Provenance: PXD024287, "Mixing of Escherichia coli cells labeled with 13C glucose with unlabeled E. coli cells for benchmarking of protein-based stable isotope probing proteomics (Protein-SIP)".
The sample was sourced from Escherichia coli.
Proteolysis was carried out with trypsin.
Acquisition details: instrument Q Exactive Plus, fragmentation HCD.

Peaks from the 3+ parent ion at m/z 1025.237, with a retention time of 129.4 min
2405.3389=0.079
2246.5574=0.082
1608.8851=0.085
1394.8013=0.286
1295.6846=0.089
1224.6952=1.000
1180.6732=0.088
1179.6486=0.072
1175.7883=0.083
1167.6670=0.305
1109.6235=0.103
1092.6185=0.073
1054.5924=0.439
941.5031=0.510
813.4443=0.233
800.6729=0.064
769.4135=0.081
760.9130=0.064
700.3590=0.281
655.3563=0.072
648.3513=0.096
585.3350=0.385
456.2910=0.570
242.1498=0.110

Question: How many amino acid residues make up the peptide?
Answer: It has 29 residues.

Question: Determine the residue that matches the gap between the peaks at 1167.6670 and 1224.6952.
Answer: The distance between the peaks is 57.0282, which fits the residue mass of glycine (G), 57.0215.

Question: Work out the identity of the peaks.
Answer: 1224.6952 is y11+, 456.2910 is y4+, 941.5031 is y8+, 1054.5924 is y9+, 585.3350 is y5+, 1167.6670 is y10+, 1394.8013 is y13+, 700.3590 is y6+, 813.4443 is y7+, 242.1498 is b2+, 1109.6235 is b10+, 648.3513 is b12++, 1295.6846 is b12+, 1180.6732 is b11+, 769.4135 is b14++, 1092.6185 is b10-NH3+, 760.9130 is b14-NH3++

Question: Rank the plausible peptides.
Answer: QIALALRDEVADLEAAGIGIIQIDEPALR [0.99]

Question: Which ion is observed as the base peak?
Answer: It is y11+ at m/z 1224.6952: the last 11 residues (GIIQIDEPALR), charge 1+.

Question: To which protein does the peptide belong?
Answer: 5-methyltetrahydropteroyltriglutamate--homocysteine methyltransferase (metE, Q8X8L5), residues 576 to 604.

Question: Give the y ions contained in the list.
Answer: y4, y5, y6, y7, y8, y9, y10, y11 and y13.